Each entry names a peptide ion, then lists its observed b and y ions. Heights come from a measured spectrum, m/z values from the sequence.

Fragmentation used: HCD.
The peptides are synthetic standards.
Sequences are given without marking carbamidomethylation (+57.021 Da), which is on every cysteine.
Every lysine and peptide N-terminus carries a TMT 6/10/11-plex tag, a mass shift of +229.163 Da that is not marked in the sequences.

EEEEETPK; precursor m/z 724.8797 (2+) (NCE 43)
{359.213, 29} b1; {376.276, 23} y1; {473.328, 100} y2; {488.255, 27} b2; {574.376, 17} y3; {617.298, 28} b3
{703.419, 7} y4; {746.341, 29} b4; {832.461, 5} y5; {875.383, 40} b5; {976.431, 21} b6

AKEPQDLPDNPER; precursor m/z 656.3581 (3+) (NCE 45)
{175.119, 68} y1; {301.207, 19} b1; {304.162, 3} y2; {329.736, 10} b2^2; {394.258, 30} b3^2; {401.214, 25} y3
{442.784, 6} b4^2; {506.813, 13} b5^2; {515.257, 92} y4; {564.327, 100} b6^2; {620.869, 8} b7^2; {630.284, 7} y5
{658.465, 6} b2; {726.909, 4} b9^2; {727.337, 20} y6; {787.508, 7} b3; {840.421, 37} y7; {955.448, 4} y8
{1012.619, 1} b5; {1127.646, 6} b6; {1180.559, 10} y10

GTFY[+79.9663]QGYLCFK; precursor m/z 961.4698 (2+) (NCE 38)
{287.192, 22} b1; {376.276, 100} y1; {388.239, 30} b2; {523.344, 35} y2; {535.308, 29} b3; {683.375, 49} y3
{778.337, 13} b4; {796.459, 26} y4; {906.396, 15} b5; {959.522, 9} y5; {963.417, 19} b6; {1016.544, 29} y6
{1126.481, 18} b7; {1144.602, 10} y7; {1239.565, 11} b8; {1387.632, 6} y8

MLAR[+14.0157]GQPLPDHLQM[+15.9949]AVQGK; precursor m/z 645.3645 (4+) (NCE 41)
{358.228, 1} b4^2; {361.211, 3} b1; {376.276, 8} y1; {433.297, 28} y2; {450.768, 12} b6^2; {474.295, 3} b2
{487.273, 19} b11^3; {499.294, 3} b7^2; {524.968, 4} b12^3; {545.332, 5} b3; {555.836, 21} b8^2; {561.356, 30} y3
{567.654, 7} b13^3; {604.363, 1} b9^2; {616.666, 2} b14^3; {660.424, 12} y4; {661.876, 100} b10^2; {730.406, 18} b11^2
{731.461, 9} y5; {786.948, 3} b12^2; {850.977, 2} b13^2; {900.529, 1} b6; {1110.666, 2} b8; {1322.745, 3} b10

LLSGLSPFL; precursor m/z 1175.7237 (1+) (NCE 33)
{279.170, 10} y2; {343.254, 100} b1; {376.223, 21} y3; {456.338, 77} b2; {463.255, 5} y4; {543.370, 23} b3
{600.392, 41} b4; {713.476, 37} b5; {800.508, 23} b6

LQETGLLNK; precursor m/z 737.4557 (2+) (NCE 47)
{343.254, 100} b1; {376.276, 44} y1; {471.313, 62} b2; {490.319, 36} y2; {600.355, 38} b3; {603.403, 18} y3
{701.403, 21} b4; {716.487, 3} y4; {758.425, 44} b5; {773.508, 8} y5; {871.509, 15} b6; {874.556, 5} y6
{984.593, 3} b7; {1003.599, 1} y7; {1098.636, 2} b8; {1131.657, 1} y8

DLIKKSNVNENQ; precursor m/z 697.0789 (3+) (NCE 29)
{147.076, 100} y1; {261.119, 57} y2; {345.197, 87} b1; {390.162, 4} y3; {458.281, 35} b2; {464.815, 30} b4^2
{504.205, 9} y4; {571.365, 26} b3; {643.444, 17} b5^2; {686.960, 17} b6^2; {743.982, 78} b7^2; {759.936, 13} y9^2
{793.516, 43} b8^2; {816.478, 13} y10^2; {850.537, 83} b9^2; {873.020, 39} y11^2; {915.059, 61} b10^2; {928.623, 9} b4
{972.080, 87} b11^2

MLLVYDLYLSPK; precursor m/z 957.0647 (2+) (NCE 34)
{361.211, 27} b1; {376.276, 13} y1; {473.328, 100} y2; {474.295, 33} b2; {475.300, 4} y6^2; {560.361, 50} y3
{587.379, 49} b3; {673.445, 20} y4; {686.447, 43} b4; {836.508, 15} y5; {849.511, 11} b5; {949.592, 18} y6
{964.538, 32} b6; {1064.619, 8} y7; {1077.622, 14} b7; {1227.682, 14} y8; {1240.685, 11} b8; {1326.751, 7} y9
{1353.769, 8} b9; {1439.835, 4} y10; {1440.801, 8} b10; {1552.919, 2} y11

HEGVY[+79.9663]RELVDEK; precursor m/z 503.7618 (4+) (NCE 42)
{184.118, 19} b1^2; {248.639, 16} b2^2; {277.150, 35} b3^2; {326.684, 3} b4^2; {351.169, 11} b6^3; {367.229, 84} b1
{376.276, 100} y1; {394.183, 32} b7^3; {431.878, 5} b8^3; {448.199, 3} b5^2; {496.272, 13} b2; {505.318, 69} y2
{526.250, 20} b6^2; {553.293, 22} b3; {559.324, 4} y7^2; {590.771, 48} b7^2; {620.345, 72} y3; {647.313, 23} b8^2
{652.362, 6} b4; {680.839, 7} y8^2; {719.414, 12} y4; {730.373, 7} y9^2; {754.361, 10} b10^2; {758.884, 8} y10^2

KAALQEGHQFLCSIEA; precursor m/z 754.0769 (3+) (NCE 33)
{219.098, 8} y2; {294.218, 2} b1^2; {332.182, 4} y3; {365.255, 8} b3^2; {421.797, 6} b4^2; {485.826, 8} b5^2
{550.347, 19} b6^2; {578.858, 29} b7^2; {587.428, 6} b1; {647.388, 94} b8^2; {711.417, 100} b9^2; {729.502, 2} b3
{784.951, 58} b10^2; {841.493, 40} b11^2; {921.508, 8} b12^2; {965.024, 8} b13^2; {970.645, 4} b5; {1099.688, 4} b6
{1156.709, 6} b7; {1293.768, 4} b8

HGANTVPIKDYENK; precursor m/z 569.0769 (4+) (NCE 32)
{248.147, 2} b3^2; {305.169, 16} b4^2; {355.693, 23} b5^2; {367.229, 2} b1; {376.276, 2} y1; {405.227, 2} b6^2
{424.251, 3} b2; {488.954, 8} y8^3; {490.319, 5} y2; {495.288, 7} b3; {609.331, 8} b4; {619.361, 4} y3
{627.858, 6} y6^2; {684.400, 4} y7^2; {710.378, 10} b5; {732.927, 100} y8^2; {782.425, 6} y4; {809.447, 4} b6
{897.452, 2} y5

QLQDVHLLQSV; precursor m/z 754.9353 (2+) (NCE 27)
{118.086, 1} y1; {333.177, 8} y3; {358.229, 2} b1; {446.261, 6} y4; {471.313, 1} b2; {475.766, 60} b6^2
{532.309, 74} b7^2; {559.345, 3} y5; {588.851, 64} b8^2; {599.371, 1} b3; {652.880, 100} b9^2; {696.404, 45} y6
{714.398, 26} b4; {795.472, 11} y7; {813.467, 18} b5; {950.526, 14} b6; {1063.610, 13} b7; {1176.694, 10} b8

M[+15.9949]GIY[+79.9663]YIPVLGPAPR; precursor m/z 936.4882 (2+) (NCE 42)
{175.119, 24} y1; {272.172, 51} y2; {343.209, 5} y3; {377.206, 20} b1; {434.227, 11} b2; {440.262, 30} y4
{497.283, 52} y5; {547.311, 9} b3; {610.367, 32} y6; {709.436, 6} y7; {790.341, 5} b4; {806.488, 100} y8
{919.572, 18} y9; {953.404, 8} b5; {1066.488, 7} b6; {1082.636, 16} y10; {1325.665, 8} y11; {1438.749, 3} y12
{1495.771, 14} y13